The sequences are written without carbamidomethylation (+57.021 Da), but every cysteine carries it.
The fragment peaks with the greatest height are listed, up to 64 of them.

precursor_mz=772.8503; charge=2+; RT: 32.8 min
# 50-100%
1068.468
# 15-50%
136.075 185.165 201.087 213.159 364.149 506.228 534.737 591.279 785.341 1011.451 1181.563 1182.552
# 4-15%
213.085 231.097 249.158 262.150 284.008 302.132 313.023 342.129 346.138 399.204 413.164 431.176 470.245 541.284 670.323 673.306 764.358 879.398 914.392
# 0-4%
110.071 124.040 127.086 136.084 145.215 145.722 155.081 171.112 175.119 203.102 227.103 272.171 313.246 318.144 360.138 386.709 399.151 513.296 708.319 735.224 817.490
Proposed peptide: EAYLGPEDEAAHSR
Chance of being right: 99%
Chemical formula: C65H97N19O25; Monoisotopic mass: 1543.6903 Da; Matched intensity: 68%; Protein: DNA-3-methyladenine glycosylase (MPG, P29372); Neutral mass: 1543.686 Da; Order not fixed by the main ion series: none
Annotated peaks:
m/z 175.119: y1
m/z 262.150: y2
m/z 399.204: y3
m/z 470.245: y4
m/z 541.284: y5
m/z 670.323: y6
m/z 785.341: y7
m/z 914.392: y8
m/z 1011.451: y9
m/z 506.228: y9^2
m/z 1068.468: y10
m/z 534.737: y10^2
m/z 1181.563: y11
m/z 591.279: y11^2
m/z 708.319: y13^2
m/z 201.087: b2
m/z 364.149: b3
m/z 346.138: b3-H2O
m/z 127.086: int GP-CO
m/z 155.081: int GP
m/z 171.112: int LG
m/z 227.103: int PE
m/z 342.129: int PED
m/z 399.151: int GPED
m/z 110.071: H immonium
m/z 136.075: Y immonium

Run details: The analysed material came from Homo sapiens. Ion dissociation was performed by HCD.